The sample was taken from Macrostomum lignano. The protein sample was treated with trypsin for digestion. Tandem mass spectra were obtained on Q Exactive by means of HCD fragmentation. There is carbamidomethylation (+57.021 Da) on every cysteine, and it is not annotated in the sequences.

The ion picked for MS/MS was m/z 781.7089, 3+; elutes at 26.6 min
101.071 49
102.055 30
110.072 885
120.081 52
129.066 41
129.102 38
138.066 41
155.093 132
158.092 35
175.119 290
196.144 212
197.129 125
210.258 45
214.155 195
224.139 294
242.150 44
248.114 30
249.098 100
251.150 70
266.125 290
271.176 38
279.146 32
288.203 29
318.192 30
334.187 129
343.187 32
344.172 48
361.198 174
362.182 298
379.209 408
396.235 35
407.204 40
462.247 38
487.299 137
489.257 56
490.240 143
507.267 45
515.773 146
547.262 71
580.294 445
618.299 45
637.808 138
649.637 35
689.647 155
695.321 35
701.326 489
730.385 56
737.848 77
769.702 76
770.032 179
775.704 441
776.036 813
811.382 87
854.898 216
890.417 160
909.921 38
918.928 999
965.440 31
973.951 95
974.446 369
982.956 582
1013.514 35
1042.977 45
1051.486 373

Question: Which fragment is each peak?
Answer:
  101.071 a1
  102.055 imm(E)
  110.072 imm(H)
  120.081 imm(F)
  129.066 internal GA
  158.092 y1-NH3
  175.119 y1
  214.155 a2
  224.139 b2-H2O
  242.150 b2
  251.150 internal LH
  266.125 internal HQ
  271.176 y2-NH3
  288.203 y2
  361.198 b3-H2O
  362.182 b3-NH3
  379.209 b3
  487.299 y4
  489.257 b4-H2O
  490.240 b4-NH3
  507.267 b4
  515.773 y9^2+
  547.262 b5-NH3
  580.294 y10^2+
  618.299 b6-NH3
  637.808 y11^2+
  701.326 y19^3+
  730.385 y6
  737.848 y13^2+
  775.704 parent-H2O^3+
  776.036 parent-NH3^3+
  811.382 y14^2+
  854.898 y15^2+
  890.417 y16^2+
  909.921 y17-H2O^2+
  918.928 y17^2+
  973.951 y18-H2O^2+
  974.446 y18-NH3^2+
  982.956 y18^2+
  1013.514 y9-NH3
  1042.977 y19-NH3^2+
  1051.486 y19^2+

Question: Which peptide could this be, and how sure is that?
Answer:
#1 QLHQGASFAEDESGRNEAQIR | confident